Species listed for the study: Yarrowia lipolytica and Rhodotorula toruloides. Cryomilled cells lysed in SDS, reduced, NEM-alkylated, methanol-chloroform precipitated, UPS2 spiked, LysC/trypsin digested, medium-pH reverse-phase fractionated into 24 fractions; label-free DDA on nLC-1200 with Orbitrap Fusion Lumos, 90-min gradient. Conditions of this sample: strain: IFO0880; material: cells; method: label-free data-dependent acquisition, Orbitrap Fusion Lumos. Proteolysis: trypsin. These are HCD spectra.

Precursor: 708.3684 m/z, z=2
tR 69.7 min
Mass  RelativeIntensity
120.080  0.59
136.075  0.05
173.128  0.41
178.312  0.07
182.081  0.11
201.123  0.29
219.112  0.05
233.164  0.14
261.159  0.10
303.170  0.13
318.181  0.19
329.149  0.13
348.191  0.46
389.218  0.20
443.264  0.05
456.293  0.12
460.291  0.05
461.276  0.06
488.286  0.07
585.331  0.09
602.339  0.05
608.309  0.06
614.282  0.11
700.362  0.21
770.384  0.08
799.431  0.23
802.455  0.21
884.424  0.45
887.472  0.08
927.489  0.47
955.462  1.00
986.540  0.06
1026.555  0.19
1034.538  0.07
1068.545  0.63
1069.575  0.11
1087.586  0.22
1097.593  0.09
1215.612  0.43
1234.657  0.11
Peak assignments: y1 +Y at 182.081; y2 +F at 329.149; y5 +PST at 614.282; y6 +R at 770.384; y7 +N at 884.424; y8 +A at 955.462; y9 +L at 1068.545; y10 +F at 1215.612; y10++ at 608.309; b2 +SL at 201.123; b3 +F at 348.191; b4 +L at 461.276; b7 +ANR at 802.455; b9 +PS at 986.540; b10 +T at 1087.586; b11 +F at 1234.657; b4-H2O at 443.264; b10-H2O at 1069.575; a2 at 173.128; int(LF-CO) at 233.164; int(LF) at 261.159; immonium F at 120.080; immonium Y at 136.075
Match: SLFLANRPSTFY
ID confidence: confident, 99%
Could also be: -
Monoisotopic mass: 1414.7245 Da | Precursor error: -1.6 ppm | Share of listed intensity explained: 71% | Bonds covered: 9 of 11 | Measured neutral mass: 1414.722 Da